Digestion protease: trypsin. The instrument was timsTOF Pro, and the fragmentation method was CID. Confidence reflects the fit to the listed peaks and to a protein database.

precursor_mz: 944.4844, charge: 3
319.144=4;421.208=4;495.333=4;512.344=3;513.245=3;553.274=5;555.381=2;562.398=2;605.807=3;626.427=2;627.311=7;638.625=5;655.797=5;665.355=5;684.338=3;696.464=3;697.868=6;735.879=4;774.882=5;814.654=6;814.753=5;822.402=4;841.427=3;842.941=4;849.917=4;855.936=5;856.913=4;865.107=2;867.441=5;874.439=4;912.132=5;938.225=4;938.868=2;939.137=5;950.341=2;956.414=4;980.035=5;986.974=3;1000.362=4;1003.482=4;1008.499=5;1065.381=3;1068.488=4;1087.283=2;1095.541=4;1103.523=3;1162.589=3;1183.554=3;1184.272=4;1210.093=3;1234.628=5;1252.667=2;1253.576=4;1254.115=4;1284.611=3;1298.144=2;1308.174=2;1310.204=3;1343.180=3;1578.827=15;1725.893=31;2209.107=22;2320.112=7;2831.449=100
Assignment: not identified
Measured neutral mass: 2830.431 Da